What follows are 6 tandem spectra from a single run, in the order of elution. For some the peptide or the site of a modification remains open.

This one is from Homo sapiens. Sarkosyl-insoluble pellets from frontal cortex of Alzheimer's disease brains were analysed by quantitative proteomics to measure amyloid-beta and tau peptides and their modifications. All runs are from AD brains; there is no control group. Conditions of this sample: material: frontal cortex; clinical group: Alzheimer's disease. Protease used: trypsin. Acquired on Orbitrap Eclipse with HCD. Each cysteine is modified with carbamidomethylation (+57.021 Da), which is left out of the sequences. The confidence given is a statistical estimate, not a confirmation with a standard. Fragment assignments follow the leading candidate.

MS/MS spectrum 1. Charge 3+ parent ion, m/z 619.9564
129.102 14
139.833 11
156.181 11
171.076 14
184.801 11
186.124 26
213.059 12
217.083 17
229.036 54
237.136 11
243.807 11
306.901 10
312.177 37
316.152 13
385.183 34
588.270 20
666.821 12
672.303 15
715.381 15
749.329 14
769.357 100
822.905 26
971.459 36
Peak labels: {"y2": 312.177, "y6": 672.303, "y7": 769.357, "y7(2+)": 385.183, "y9": 971.459, "b2": 217.083, "internal-SEV": 316.152}
Call: TDNASEVAVTTPGTSN(+0.98)HR, probability 90%
Chemical formula: C74H120N24O32 | Monoisotopic mass: 1856.8500 Da | Backbone bonds with an ion: 5 of 17 | Organism: Homo sapiens

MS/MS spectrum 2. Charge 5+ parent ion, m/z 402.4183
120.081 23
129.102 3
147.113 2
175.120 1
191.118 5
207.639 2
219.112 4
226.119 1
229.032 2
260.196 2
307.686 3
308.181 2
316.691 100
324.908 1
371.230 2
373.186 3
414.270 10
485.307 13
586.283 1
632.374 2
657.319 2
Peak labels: {"y1": 147.113, "y4": 414.270, "y4(2+)": 207.639, "y5": 485.307, "y6": 632.374, "y6(2+)": 316.691, "y1-H2O": 129.102, "y6-NH3(2+)": 308.181, "internal-FA-CO": 191.118, "internal-FA": 219.112, "immonium F": 120.081}
Call: SLESSASLEGSLSKFALPGK, probability 60%; else something unlisted, probability 40%

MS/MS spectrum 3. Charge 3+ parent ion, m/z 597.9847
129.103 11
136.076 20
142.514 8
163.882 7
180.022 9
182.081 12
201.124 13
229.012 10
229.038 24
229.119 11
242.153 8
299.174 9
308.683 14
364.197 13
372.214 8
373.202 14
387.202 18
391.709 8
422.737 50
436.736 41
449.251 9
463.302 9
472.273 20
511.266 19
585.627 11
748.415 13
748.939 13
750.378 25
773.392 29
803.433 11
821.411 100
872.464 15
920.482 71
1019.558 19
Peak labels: {"y1": 182.081, "y6": 750.378, "y7": 821.411, "y8": 920.482, "y9": 1019.558, "b6": 773.392, "b6(2+)": 387.202, "b7": 872.464, "b7(2+)": 436.736, "internal-EV-CO": 201.124, "internal-EV": 229.119, "immonium Y": 136.076}
Call: DRKPFEVVAERPVSY, probability 90%
Chemical formula: C81H126N22O24 | Monoisotopic mass: 1790.9315 Da | Backbone bonds with an ion: 5 of 14 | Organism: Homo sapiens

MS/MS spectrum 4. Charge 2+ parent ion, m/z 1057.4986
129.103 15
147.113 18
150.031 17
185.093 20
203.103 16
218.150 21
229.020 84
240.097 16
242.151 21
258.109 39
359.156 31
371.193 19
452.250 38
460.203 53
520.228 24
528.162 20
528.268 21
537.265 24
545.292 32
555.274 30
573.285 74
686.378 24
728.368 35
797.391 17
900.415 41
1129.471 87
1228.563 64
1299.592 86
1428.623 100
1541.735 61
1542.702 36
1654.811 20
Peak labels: {"y1": 147.113, "y2": 218.150, "y4": 452.250, "y6": 728.368, "y8": 900.415, "y10": 1129.471, "y11": 1228.563, "y12": 1299.592, "y13": 1428.623, "y14": 1541.735, "y15": 1654.811, "b2": 203.103, "b4": 460.203, "b5": 573.285, "b6": 686.378, "y1-H2O": 129.103, "b2-H2O": 185.093, "b5-H2O": 555.274, "b7-H2O": 797.391, "a5": 545.292, "internal-EQ-H2O": 240.097, "internal-QL": 242.151, "internal-EQ": 258.109, "internal-TEQ": 359.156, "internal-EQL": 371.193}
Call: TTEQLIEAVNN(+0.98)GDFEAYAK, probability 95%
Chemical formula: C92H140N22O35 | Monoisotopic mass: 2112.9851 Da | Backbone bonds with an ion: 12 of 18 | Organism: Homo sapiens

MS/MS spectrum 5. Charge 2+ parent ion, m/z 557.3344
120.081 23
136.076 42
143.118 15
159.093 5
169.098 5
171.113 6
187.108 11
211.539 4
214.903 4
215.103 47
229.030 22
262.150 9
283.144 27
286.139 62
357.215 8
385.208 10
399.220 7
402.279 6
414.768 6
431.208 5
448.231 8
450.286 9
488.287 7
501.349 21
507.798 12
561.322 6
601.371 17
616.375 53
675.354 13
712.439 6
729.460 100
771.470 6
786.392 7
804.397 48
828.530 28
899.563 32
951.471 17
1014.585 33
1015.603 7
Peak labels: {"y3": 402.279, "y4": 501.349, "y5": 616.375, "y6": 729.460, "y7": 828.530, "y7(2+)": 414.768, "y8": 899.563, "y8(2+)": 450.286, "y9": 1014.585, "y9(2+)": 507.798, "b2": 215.103, "b3": 286.139, "b4": 385.208, "y6-NH3": 712.439, "a2": 187.108, "a4": 357.215, "internal-AV-CO": 143.118, "internal-AV": 171.113, "internal-DAVL": 399.220}
Call: VDAVLDVVRK, probability 99%
Chemical formula: C49H88N14O15 | Monoisotopic mass: 1112.6554 Da | Backbone bonds with an ion: 7 of 9

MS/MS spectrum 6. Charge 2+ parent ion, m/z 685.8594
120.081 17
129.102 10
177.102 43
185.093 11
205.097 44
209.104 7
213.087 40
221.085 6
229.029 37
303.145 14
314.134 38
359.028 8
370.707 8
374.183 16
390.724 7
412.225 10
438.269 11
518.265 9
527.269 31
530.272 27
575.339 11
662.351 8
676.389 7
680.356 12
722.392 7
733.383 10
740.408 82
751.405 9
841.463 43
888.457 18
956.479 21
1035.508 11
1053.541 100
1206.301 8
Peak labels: {"y2": 303.145, "y3": 374.183, "y5": 530.272, "y7": 740.408, "y7(2+)": 370.707, "y8": 841.463, "y9": 956.479, "y10": 1053.541, "y10(2+)": 527.269, "b2": 205.097, "y8-H2O(2+)": 412.225, "y10-H2O": 1035.508, "y10-H2O(2+)": 518.265, "a2": 177.102, "internal-PD-CO": 185.093, "internal-AH": 209.104, "internal-PD": 213.087, "internal-PDT": 314.134, "internal-PIGVA": 438.269, "immonium F": 120.081}
Call: GFIPDTPIGVAHF, probability 99%
Chemical formula: C66H95N15O17 | Monoisotopic mass: 1369.7030 Da | Backbone bonds with an ion: 8 of 12 | Organism: Homo sapiens